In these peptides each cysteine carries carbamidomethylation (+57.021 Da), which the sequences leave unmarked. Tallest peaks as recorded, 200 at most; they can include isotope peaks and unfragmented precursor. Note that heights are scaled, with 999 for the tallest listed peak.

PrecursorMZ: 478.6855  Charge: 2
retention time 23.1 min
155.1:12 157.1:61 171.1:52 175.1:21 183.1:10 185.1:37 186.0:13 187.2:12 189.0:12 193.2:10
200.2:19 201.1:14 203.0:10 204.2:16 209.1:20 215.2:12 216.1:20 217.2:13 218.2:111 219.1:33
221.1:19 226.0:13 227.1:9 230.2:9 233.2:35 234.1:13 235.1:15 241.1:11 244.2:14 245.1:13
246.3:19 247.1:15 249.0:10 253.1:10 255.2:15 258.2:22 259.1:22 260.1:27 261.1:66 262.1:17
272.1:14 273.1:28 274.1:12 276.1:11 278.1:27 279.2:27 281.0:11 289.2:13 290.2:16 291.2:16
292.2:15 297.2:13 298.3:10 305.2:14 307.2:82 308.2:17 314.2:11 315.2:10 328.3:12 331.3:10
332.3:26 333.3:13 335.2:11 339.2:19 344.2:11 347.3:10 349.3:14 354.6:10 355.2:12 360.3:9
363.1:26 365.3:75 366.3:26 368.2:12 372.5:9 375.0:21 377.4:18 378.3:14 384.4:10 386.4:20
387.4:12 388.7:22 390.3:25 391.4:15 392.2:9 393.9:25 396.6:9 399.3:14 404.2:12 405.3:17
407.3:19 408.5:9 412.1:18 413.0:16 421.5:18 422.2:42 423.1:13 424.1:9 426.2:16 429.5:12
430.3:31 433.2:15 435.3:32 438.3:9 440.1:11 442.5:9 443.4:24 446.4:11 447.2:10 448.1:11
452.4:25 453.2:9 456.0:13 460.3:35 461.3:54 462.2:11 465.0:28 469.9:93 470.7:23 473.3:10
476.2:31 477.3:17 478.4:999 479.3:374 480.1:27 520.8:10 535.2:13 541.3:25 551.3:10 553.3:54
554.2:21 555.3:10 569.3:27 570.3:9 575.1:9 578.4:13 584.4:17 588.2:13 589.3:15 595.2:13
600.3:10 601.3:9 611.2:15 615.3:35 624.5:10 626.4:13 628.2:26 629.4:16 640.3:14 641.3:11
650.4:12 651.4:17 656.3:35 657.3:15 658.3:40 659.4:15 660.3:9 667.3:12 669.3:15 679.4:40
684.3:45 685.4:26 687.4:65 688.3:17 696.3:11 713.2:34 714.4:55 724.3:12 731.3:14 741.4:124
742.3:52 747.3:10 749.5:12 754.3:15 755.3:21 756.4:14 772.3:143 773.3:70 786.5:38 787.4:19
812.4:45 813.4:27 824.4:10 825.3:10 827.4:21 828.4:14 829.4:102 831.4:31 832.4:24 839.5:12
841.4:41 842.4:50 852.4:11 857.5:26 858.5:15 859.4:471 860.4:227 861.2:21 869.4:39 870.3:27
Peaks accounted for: y2+ +CK 307.2, y3+ +D 422.2, y4+ +M 553.3, y5+ +M 684.3, y6+ +G 741.4, y7+ +A 812.4, y8+ +G 869.4, precursor-H2O++ 469.9, y3+ isotope 423.1, y4+ isotope 554.2, y5+ isotope 685.4, y6+ isotope 742.3, y7+ isotope 813.4, y8+ isotope 870.3
Match: SGAGMMDCK - 90%
Modifications: only the fixed ones | Molecular formula: C35H61N11O14S3 | Precursor error: +0.3 ppm | Share of listed intensity explained: 11%

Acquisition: Conditions of this sample: organism: enrichment culture (Acetobacterium wieringae and Comamonas sp.); material: cells; medium: H2/bicarbonate minimal medium; treatment: isoprene; time: 10 days. The protease here was trypsin. Fragmentation by HCD; spectra measured on Orbitrap Fusion Lumos. Expect fragment mass errors of up to 0.5 m/z.